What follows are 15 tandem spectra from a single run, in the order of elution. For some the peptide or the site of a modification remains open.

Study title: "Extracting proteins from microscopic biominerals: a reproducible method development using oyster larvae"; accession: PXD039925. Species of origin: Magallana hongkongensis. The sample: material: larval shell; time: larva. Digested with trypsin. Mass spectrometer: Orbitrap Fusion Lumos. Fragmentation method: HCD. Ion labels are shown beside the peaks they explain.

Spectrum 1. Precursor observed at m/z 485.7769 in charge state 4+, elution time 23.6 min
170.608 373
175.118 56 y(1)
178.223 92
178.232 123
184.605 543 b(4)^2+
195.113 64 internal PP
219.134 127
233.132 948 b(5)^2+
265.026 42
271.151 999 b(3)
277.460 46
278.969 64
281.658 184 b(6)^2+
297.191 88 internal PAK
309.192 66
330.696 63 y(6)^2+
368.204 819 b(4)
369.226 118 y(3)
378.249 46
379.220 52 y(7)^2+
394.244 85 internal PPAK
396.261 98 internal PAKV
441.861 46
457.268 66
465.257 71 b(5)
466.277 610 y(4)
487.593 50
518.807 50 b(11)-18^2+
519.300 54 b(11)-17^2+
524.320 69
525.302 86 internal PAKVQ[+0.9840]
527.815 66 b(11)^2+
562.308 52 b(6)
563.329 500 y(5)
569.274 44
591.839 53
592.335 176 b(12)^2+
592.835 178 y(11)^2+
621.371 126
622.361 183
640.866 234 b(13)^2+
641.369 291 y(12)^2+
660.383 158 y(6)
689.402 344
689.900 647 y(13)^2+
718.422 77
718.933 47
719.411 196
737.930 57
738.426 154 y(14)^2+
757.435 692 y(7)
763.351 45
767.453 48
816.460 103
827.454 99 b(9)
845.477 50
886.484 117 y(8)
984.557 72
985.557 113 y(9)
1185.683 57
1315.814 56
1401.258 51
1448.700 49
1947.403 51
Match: RGGPPPPPAKVQ[+0.9840]PPPPPPR (99%)

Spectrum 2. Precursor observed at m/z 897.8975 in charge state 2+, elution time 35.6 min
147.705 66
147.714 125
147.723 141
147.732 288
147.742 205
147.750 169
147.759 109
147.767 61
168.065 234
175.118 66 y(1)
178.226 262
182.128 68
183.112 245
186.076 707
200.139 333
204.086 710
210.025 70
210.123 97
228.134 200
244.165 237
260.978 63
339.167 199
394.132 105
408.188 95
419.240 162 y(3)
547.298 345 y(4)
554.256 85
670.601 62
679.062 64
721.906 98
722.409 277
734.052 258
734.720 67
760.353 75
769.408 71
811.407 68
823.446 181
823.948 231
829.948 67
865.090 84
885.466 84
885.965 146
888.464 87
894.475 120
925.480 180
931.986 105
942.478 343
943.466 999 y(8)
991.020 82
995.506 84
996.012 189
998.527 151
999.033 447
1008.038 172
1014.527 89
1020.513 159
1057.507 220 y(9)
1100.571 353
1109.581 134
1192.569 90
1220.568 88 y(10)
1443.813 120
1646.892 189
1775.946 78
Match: GQQNM[+15.9949]YNPPSN[+0.9840]QPFR (60%); GQQNM[+15.9949]YN[+0.9840]PPSNQPFR (5%)

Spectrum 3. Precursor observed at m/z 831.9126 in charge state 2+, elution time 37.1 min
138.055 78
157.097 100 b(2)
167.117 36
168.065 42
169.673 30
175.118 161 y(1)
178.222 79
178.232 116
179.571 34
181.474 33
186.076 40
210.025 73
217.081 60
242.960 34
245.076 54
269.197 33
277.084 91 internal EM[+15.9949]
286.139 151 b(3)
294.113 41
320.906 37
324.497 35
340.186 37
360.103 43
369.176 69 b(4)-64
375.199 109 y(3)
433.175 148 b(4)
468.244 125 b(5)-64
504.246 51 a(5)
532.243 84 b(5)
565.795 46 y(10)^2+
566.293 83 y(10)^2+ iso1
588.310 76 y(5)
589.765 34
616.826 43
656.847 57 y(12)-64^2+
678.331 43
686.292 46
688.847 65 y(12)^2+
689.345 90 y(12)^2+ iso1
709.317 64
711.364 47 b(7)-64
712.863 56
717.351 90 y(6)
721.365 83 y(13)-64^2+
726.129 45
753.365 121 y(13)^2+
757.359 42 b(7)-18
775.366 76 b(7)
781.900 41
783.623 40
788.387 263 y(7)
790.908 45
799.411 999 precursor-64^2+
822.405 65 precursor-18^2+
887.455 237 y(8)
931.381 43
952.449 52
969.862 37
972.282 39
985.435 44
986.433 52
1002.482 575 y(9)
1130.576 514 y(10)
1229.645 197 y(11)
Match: GVEM[+15.9949]VKDVAENVAER as its M+1 isotope (99%)

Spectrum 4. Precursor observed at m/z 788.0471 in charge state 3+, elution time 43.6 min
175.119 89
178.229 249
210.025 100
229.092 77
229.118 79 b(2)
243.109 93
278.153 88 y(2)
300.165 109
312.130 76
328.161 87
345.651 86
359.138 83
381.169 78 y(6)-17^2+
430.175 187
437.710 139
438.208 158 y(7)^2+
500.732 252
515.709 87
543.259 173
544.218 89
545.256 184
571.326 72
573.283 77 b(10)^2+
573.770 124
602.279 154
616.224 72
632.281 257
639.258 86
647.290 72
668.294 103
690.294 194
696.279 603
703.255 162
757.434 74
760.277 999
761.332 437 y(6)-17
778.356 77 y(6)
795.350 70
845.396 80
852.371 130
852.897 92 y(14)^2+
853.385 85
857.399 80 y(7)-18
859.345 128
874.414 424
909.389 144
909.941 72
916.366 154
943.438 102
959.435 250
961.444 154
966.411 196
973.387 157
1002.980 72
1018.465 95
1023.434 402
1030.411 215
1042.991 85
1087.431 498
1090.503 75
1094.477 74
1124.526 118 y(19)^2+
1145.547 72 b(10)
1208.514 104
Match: IDESVLHHVDVQNPHSFEMK as its M+1 isotope (60%)

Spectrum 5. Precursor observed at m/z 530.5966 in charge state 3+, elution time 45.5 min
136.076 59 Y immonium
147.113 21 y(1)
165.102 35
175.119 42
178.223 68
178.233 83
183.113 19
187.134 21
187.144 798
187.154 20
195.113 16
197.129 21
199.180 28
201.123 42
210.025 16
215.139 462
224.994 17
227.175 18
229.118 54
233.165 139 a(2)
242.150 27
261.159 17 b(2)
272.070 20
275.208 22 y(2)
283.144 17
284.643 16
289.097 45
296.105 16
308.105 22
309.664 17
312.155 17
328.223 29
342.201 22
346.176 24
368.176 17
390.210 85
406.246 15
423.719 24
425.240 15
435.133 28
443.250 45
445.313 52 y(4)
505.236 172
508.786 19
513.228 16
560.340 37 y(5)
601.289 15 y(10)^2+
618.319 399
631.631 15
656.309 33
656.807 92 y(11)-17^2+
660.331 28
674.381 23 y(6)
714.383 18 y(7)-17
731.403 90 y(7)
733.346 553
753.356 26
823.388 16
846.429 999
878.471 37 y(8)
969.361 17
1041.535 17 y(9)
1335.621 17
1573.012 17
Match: FIQC[+57.0215]YFGNN[+0.9840]GLKK (90%)

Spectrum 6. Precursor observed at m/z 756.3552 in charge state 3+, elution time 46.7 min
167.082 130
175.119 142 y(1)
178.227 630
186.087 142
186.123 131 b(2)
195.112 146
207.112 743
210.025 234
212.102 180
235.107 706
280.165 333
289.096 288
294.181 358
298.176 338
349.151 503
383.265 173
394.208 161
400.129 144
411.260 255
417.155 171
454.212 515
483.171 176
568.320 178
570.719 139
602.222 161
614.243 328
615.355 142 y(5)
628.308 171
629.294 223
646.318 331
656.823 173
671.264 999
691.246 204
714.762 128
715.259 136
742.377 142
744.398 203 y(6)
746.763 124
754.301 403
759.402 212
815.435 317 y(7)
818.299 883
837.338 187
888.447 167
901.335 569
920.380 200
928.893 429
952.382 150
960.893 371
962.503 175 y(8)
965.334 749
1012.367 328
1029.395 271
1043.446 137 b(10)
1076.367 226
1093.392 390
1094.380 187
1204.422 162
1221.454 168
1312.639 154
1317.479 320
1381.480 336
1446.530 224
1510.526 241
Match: GKPPC[+57.0215]TDSAEFNFAENQVVR as its M+1 isotope (90%)

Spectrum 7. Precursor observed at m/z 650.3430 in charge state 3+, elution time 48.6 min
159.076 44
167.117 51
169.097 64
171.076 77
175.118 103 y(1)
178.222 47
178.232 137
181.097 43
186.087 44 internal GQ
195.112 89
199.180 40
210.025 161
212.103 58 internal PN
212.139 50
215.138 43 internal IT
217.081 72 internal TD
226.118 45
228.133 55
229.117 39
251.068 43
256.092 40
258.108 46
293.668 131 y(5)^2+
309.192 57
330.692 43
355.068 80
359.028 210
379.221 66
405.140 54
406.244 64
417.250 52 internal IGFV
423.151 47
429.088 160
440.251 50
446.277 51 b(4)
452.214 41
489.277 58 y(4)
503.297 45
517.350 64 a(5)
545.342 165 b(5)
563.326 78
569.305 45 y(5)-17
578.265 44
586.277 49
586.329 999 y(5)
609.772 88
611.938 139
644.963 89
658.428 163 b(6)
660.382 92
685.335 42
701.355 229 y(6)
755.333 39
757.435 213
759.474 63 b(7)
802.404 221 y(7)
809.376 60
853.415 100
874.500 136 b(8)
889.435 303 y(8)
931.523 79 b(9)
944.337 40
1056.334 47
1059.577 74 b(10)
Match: KIGFVITDGQSTDPNSLR as its M+1 isotope (99%)

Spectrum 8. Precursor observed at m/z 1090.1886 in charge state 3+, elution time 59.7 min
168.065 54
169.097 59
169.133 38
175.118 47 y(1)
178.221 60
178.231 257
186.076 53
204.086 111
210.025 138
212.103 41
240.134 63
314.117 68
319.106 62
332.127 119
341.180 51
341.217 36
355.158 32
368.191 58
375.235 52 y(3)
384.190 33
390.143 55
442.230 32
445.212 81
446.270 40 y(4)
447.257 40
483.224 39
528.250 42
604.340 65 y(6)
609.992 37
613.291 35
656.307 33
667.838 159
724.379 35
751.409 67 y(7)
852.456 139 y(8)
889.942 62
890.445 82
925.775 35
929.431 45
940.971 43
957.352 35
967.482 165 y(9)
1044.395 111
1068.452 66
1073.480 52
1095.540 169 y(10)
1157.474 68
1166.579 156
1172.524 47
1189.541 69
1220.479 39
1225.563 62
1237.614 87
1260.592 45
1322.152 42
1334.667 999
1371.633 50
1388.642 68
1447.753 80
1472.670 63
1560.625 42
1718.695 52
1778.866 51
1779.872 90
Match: TTKTSGGGQTN[+0.9840]QVQAPSMMPAVQDTFSAASLR (45%); TTKTSGGGQTNQVQ[+0.9840]APSMMPAVQDTFSAASLR (20%); TTKTSGGGQTNQ[+0.9840]VQAPSMMPAVQDTFSAASLR (10%); TTKTSGGGQ[+0.9840]TNQVQAPSMMPAVQDTFSAASLR (10%)

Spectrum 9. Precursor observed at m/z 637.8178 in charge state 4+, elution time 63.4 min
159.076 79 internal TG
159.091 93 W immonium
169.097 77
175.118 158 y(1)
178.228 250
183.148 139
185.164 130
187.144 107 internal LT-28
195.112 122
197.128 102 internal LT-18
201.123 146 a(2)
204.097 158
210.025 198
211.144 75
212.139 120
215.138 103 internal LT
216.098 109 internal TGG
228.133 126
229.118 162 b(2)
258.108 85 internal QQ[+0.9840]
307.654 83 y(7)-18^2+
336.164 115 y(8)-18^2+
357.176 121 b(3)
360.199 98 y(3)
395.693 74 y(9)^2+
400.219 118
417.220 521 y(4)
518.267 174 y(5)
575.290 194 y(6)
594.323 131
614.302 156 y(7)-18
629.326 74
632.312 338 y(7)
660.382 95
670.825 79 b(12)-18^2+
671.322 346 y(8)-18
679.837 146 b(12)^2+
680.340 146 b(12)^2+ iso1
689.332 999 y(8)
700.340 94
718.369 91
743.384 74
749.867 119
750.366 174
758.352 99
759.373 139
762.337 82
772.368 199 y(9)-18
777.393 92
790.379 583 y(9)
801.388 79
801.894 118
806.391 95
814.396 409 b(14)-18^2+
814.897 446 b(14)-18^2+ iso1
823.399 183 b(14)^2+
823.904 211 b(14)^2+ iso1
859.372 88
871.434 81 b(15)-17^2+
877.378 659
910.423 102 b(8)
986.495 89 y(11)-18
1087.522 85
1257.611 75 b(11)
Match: LDQQ[+0.9840]SSLHPHLTWTLTGGGTGGQR (85%)

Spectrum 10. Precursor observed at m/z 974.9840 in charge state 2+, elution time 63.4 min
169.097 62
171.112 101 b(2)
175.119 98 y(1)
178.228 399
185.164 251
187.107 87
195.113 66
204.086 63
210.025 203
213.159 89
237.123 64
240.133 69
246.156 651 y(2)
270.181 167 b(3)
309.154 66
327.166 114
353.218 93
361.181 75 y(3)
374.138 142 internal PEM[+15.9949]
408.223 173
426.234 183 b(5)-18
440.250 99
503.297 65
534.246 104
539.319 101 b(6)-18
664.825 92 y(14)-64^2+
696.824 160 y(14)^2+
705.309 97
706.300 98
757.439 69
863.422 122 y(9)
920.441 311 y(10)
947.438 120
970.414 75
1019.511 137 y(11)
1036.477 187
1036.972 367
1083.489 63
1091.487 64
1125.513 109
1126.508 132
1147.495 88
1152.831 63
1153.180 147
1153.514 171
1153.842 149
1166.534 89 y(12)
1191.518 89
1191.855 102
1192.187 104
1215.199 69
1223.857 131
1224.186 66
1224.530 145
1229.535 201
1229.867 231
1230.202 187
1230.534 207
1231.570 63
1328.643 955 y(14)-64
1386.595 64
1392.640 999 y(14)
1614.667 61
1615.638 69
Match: GIVSSIPEM[+15.9949]VGGGLSSTN[+0.9840]AR (99%)

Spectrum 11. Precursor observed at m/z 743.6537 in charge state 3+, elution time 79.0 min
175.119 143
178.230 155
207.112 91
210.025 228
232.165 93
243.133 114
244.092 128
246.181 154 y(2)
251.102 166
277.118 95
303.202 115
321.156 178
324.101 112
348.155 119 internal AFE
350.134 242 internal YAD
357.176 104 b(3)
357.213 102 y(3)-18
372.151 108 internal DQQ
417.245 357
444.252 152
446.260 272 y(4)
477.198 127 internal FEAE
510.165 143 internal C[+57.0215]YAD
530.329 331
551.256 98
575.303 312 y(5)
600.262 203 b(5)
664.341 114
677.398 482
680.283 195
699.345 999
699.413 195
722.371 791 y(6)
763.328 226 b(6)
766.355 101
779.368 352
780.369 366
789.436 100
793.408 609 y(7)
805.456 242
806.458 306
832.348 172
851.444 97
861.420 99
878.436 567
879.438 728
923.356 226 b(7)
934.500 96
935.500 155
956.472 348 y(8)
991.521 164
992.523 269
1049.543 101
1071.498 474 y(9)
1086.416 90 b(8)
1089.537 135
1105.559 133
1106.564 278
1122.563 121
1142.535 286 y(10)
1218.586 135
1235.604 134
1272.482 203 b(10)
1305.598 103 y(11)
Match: IDQQDYC[+57.0215]YADYAFEAEVK as its M+1 isotope (99%)

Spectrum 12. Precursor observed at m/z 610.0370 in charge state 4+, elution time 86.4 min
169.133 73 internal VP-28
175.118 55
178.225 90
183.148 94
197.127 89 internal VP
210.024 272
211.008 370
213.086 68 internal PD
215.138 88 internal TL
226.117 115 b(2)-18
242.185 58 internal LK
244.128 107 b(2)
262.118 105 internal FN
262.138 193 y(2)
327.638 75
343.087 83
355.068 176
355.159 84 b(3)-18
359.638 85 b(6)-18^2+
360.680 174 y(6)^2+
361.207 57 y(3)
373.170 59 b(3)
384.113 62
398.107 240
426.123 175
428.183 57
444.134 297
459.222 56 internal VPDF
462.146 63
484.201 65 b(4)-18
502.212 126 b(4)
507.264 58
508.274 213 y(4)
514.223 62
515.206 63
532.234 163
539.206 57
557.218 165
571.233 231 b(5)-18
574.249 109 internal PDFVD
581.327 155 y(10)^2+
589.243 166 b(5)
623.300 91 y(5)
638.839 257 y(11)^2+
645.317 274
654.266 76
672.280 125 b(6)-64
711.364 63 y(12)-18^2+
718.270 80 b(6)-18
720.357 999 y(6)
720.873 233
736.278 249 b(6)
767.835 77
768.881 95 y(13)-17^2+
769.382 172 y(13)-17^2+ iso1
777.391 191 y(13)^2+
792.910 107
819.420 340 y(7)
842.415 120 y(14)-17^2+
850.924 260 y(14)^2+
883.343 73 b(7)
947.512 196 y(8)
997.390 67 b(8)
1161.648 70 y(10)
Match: DKEESM[+15.9949]FNYDTLKVPDFVDK as its M+1 isotope (99%)

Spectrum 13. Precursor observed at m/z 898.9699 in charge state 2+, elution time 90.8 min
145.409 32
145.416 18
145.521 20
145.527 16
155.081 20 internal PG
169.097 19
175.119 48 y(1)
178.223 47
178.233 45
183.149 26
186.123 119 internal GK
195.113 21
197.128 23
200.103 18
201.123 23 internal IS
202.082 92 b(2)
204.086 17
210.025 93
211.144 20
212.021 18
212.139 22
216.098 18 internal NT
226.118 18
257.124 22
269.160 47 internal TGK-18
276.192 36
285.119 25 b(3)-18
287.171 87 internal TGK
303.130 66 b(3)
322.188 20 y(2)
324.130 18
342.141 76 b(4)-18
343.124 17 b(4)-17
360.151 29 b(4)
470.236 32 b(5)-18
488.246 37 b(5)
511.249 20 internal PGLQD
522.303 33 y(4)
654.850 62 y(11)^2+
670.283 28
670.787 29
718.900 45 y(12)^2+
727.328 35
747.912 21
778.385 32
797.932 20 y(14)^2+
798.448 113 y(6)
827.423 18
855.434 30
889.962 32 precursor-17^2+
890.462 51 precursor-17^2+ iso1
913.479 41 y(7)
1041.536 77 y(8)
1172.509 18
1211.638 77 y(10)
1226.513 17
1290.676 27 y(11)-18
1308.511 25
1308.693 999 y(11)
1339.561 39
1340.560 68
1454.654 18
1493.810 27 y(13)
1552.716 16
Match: SNTGKPGLQDYISLFR as its M+1 isotope (99%)

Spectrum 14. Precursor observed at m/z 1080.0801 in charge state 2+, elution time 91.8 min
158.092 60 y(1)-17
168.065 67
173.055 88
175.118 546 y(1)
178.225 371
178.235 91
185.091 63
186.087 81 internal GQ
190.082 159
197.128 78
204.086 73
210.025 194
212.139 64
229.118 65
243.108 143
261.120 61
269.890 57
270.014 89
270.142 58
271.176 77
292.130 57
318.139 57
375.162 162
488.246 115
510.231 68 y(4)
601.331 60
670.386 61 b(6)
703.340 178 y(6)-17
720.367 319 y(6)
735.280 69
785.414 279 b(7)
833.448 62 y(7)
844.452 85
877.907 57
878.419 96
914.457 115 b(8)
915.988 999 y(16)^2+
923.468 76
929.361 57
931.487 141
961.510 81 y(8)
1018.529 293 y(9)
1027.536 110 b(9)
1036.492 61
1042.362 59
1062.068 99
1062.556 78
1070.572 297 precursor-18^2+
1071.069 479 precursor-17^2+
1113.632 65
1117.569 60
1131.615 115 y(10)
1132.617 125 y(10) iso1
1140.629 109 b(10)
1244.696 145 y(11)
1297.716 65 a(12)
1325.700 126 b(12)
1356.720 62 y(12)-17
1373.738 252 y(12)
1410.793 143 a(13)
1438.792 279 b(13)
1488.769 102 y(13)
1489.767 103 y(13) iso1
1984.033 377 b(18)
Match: LVDSVRDEIIGQLPLGYDR as its M+1 isotope (99%)

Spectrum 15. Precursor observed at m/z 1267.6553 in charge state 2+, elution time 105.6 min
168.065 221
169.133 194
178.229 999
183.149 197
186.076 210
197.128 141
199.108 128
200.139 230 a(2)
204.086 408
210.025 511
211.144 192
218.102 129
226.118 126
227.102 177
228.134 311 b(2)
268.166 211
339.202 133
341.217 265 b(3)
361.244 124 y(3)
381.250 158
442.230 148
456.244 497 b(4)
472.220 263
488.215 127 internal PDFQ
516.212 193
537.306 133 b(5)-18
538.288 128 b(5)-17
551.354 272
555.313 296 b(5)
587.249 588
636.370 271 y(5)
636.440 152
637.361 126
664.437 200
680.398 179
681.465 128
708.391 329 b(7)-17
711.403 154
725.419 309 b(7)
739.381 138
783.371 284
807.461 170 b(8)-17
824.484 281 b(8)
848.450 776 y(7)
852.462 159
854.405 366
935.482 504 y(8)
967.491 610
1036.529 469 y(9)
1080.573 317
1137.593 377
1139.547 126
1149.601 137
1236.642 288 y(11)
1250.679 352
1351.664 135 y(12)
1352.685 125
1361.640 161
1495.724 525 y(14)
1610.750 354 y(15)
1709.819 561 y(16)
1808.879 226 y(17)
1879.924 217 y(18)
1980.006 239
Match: NLLDVVAVVDGSDSITSPDFQTLK as its M+1 isotope (99%)